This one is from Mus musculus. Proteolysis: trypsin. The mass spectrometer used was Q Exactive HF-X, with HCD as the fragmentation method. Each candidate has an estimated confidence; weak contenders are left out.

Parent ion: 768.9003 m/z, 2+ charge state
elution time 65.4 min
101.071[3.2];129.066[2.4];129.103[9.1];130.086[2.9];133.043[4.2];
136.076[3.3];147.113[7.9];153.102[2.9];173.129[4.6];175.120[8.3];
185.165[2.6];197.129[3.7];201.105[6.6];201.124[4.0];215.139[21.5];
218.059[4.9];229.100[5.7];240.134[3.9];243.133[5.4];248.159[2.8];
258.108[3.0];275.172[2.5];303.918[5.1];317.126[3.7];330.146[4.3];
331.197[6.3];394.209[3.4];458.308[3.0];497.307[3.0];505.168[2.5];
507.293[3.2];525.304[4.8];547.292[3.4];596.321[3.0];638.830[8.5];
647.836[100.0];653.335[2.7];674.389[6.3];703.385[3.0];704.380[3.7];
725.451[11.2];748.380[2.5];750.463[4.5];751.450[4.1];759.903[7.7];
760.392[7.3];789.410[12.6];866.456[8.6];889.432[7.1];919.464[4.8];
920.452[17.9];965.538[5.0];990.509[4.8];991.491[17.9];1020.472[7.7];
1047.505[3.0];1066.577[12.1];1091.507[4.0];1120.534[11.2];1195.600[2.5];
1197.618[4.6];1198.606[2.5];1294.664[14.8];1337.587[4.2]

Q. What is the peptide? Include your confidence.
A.
  EIPMTVYRPAMTK | almost certain, 99%

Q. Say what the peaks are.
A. 147.11 -> y1 +K, 248.16 -> y2 +T, 547.29 -> y5 +PAM, 703.39 -> y6 +R, 866.46 -> y7 +Y, 1066.58 -> y9 +TV, 1197.62 -> y10 +M, 1294.66 -> y11 +P, 647.84 -> y11^2, 704.38 -> y12^2 +I, 243.13 -> b2 +EI, 990.51 -> b8, 129.10 -> y1-H2O, 130.09 -> y1-NH3, 638.83 -> y11-H2O^2, 653.34 -> b6-H2O, 215.14 -> a2, 759.90 -> precursor-H2O^2, 760.39 -> precursor-NH3^2, 201.11 -> int. PM-CO, 229.10 -> int. PM, 330.15 -> int. PMT, 748.38 -> int. PMTVYR, 136.08 -> imm Y
Further peaks fit a co-eluting peptide: LSGC[Carbamidomethyl]EAMDSEALVR/2 at m/z 769.35, with 175.12 -> y1, 201.12 -> b2, 458.31 -> y4, 789.41 -> y7, 920.45 -> y8, 991.49 -> y9, 1120.53 -> y10, 1337.59 -> y12